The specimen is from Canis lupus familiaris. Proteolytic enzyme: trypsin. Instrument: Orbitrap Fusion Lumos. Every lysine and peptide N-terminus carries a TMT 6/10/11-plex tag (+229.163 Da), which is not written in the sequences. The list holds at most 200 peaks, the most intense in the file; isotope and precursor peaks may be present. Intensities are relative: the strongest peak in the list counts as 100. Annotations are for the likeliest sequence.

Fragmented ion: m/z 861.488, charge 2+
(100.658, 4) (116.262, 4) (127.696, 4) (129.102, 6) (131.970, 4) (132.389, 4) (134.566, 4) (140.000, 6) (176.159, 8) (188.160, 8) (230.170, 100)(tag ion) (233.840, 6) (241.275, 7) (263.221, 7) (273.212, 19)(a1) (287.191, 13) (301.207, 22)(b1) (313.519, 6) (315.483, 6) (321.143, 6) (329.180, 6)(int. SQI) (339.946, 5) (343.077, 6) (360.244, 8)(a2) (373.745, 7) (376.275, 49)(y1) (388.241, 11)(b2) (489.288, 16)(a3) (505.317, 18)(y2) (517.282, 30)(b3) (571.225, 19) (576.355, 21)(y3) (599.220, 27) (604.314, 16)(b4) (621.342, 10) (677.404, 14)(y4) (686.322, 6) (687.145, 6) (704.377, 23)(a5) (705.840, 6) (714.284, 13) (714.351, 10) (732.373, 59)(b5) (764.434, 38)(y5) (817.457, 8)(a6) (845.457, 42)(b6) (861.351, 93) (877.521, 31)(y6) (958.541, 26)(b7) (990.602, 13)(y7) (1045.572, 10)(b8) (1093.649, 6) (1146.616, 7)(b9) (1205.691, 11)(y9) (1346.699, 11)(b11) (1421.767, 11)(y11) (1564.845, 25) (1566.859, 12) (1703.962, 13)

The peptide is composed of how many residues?
12 amino acid residues.

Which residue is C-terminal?
K, lysine.

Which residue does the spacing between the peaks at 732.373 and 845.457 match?
The match is leucine or isoleucine (L/I): gap 113.084, residue mass 113.084.

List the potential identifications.
ASESQILSTAEK, 0.99